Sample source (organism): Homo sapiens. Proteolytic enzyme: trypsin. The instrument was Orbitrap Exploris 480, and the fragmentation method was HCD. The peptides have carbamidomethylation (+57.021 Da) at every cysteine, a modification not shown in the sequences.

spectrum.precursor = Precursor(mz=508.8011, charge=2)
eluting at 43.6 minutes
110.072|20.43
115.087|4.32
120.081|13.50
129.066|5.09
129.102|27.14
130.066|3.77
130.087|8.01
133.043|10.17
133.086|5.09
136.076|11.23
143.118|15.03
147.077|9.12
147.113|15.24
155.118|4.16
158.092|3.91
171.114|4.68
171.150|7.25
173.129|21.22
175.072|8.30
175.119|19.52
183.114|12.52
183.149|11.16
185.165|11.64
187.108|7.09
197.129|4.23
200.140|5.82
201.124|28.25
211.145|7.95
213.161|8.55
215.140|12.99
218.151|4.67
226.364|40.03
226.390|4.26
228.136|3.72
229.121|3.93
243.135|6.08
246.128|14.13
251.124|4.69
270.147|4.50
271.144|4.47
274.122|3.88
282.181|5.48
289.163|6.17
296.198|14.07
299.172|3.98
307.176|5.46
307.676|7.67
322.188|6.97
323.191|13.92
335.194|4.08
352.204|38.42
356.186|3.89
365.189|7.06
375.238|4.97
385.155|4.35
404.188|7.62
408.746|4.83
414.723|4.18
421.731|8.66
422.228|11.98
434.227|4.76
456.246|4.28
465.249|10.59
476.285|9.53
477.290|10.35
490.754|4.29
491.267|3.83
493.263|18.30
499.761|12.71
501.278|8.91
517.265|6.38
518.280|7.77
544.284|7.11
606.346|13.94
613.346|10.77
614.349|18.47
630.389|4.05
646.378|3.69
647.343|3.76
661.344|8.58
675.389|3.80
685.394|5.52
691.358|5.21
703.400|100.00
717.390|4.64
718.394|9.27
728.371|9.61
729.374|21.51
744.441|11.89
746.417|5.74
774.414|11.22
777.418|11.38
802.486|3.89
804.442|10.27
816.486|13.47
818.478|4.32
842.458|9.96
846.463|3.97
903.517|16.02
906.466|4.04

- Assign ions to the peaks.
  147.11 [y1 +K] | 335.19 [y3 +TS] | 422.23 [y4 +S] | 493.26 [y5 +A] | 606.35 [y6 +L] | 703.40 [y7 +P] | 352.20 [y7^2+] | 816.49 [y8 +L] | 408.75 [y8^2+] | 903.52 [y9 +S] | 201.12 [b2 +LS] | 129.10 [y1-H2O] | 130.09 [y1-NH3] | 685.39 [y7-H2O] | 183.11 [b2-H2O] | 296.20 [b3-H2O] | 173.13 [a2] | 282.18 [int PLA]

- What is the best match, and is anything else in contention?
  LSLPLASTSK
Reliability: 99%

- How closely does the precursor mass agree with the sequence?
  With a calculated m/z of 508.8030, the error comes to -3.6 ppm.

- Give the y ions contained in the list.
  y1, y3, y4, y5, y6, y7, y8 and y9.